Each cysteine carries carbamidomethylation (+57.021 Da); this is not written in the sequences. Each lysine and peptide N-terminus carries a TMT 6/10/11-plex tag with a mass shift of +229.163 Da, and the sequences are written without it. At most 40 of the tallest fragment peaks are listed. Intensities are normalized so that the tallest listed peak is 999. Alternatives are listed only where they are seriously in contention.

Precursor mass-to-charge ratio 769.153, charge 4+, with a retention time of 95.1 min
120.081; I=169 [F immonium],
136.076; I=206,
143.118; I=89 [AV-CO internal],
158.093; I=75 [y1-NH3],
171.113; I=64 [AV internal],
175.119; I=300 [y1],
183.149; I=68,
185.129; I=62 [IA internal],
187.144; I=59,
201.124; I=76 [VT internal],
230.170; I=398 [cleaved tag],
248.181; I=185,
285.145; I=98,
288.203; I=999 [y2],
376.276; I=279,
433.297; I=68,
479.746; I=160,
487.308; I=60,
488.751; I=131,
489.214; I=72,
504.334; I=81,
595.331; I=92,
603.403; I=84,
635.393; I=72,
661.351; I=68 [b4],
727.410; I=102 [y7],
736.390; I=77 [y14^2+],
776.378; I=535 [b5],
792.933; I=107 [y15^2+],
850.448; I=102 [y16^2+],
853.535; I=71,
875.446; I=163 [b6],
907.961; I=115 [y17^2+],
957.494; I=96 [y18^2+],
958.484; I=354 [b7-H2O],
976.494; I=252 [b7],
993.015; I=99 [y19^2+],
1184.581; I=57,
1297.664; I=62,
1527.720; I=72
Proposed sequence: WSGTDVTIAVDDLANFAQGRPVGADLR
Confidence: 99%
PTMs: only the fixed ones; Formula: C132[13C]4H214N37[15N]O43; Cleavages seen: 13 of 26; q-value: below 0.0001; From protein: DUF1400 domain-containing protein (Synpcc7942_0391, Q31R96); Position in protein: 38-64; Residues whose order the peaks leave open: W1-T4, A14-R20, P21-D25

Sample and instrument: The sample originates from Synechococcus elongatus PCC 7942 = FACHB-805. Conditions of this sample: strain: PCC 7942. The protease here was trypsin. The experiment used Q Exactive HF as its mass spectrometer.